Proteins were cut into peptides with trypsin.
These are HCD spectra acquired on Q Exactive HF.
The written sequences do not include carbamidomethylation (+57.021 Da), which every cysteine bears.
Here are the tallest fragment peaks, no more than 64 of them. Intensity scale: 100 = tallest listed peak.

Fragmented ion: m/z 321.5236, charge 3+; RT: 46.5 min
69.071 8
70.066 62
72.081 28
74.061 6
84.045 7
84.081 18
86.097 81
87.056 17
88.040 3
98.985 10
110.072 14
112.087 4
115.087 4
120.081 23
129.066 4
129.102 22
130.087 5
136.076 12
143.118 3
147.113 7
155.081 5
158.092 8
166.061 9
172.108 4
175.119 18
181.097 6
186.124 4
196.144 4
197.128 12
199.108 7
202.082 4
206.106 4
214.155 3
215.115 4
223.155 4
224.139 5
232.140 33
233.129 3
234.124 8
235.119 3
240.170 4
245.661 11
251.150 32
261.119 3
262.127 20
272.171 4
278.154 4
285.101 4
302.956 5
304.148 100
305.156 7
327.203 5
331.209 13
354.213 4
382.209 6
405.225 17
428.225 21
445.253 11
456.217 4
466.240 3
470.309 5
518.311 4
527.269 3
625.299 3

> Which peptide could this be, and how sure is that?
1) LHLGPNVGR, near certain, 98%

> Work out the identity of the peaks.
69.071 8 unassigned
70.066 62 imm P
72.081 28 imm V
74.061 6 unassigned
84.045 7 unassigned
84.081 18 unassigned
86.097 81 imm L/I
87.056 17 imm N
88.040 3 unassigned
98.985 10 unassigned
110.072 14 imm H
112.087 4 imm R-17
115.087 4 unassigned
120.081 23 unassigned
129.066 4 unassigned
129.102 22 unassigned
130.087 5 unassigned
136.076 12 unassigned
143.118 3 unassigned
147.113 7 unassigned
155.081 5 int. GP
158.092 8 y1-17
166.061 9 unassigned
172.108 4 unassigned
175.119 18 y1
181.097 6 unassigned
186.124 4 unassigned
196.144 4 unassigned
197.128 12 unassigned
199.108 7 unassigned
202.082 4 unassigned
206.106 4 unassigned
214.155 3 unassigned
215.115 4 y2-17
223.155 4 a2
224.139 5 unassigned
232.140 33 y2
233.129 3 unassigned
234.124 8 unassigned
235.119 3 unassigned
240.170 4 unassigned
245.661 11 unassigned
251.150 32 b2
261.119 3 unassigned
262.127 20 unassigned
272.171 4 unassigned
278.154 4 unassigned
285.101 4 unassigned
302.956 5 unassigned
304.148 100 unassigned
305.156 7 unassigned
327.203 5 unassigned
331.209 13 y3
354.213 4 unassigned
382.209 6 int. LGPN
405.225 17 int. HLGP
428.225 21 y4-17
445.253 11 y4
456.217 4 unassigned
466.240 3 unassigned
470.309 5 unassigned
518.311 4 b5
527.269 3 unassigned
625.299 3 unassigned

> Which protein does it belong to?
Signal peptide peptidase-like 3 (SPPL3, Q8TCT6), residues 235 to 243.

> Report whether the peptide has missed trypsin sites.
Zero missed sites.

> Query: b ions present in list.
b2 and b5.

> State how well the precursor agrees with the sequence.
Against the calculated m/z of 321.5225, the error is +3.3 ppm.